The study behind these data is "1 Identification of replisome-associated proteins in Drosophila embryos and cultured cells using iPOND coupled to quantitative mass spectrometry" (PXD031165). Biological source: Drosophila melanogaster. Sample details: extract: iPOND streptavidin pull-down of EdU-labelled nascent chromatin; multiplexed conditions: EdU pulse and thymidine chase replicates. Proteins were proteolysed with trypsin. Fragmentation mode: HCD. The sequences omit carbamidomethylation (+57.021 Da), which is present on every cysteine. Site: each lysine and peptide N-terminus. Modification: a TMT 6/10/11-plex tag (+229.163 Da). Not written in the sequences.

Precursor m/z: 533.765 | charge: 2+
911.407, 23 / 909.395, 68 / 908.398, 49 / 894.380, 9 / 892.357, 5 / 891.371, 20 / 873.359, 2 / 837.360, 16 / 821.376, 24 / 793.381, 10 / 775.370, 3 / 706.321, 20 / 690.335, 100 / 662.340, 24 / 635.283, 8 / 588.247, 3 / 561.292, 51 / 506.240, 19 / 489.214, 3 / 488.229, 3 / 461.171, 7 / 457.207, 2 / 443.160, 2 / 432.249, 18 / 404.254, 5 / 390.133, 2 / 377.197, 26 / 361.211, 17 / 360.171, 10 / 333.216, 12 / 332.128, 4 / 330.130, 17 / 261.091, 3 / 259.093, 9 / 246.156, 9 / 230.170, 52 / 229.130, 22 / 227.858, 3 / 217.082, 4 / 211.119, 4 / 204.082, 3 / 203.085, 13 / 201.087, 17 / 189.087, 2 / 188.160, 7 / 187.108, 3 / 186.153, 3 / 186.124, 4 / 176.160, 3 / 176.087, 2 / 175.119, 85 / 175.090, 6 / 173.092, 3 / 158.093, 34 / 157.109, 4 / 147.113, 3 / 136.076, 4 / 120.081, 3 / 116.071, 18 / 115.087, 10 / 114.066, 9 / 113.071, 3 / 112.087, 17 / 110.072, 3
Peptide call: MAEEMAR
Conf.: very strong, 99%
Other contenders: none
Formula: C40[13C]4H76N11[15N]O14S2; Calculated mass: 1065.5150 Da; Share of listed intensity explained: 69%; Bond coverage: 6 of 6; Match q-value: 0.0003; Protein: Heat shock protein 22 (Hsp22, P02515); Residues: 10-16; Neutral mass: 1065.515 Da
Ions assigned:
112.087	imm. R-17
157.109	y1-18
158.093	y1-17
173.092	internal-AE-28
175.090	internal-MA-28
175.119	y1
201.087	internal-AE
203.085	internal-MA
229.130	y2-17
230.170	whole tag
246.156	y2
259.093	internal-EE
261.091	internal-EM
330.130	internal-AEE
332.128	internal-EMA
333.216	a1
360.171	y3-17
361.211	b1
377.197	y3
390.133	internal-EEM
404.254	a2
432.249	b2
461.171	internal-AEEM
488.229	y4-18
489.214	y4-17
506.240	y4
561.292	b3
635.283	y5
662.340	a4
690.335	b4
706.321	y6
793.381	a5
821.376	b5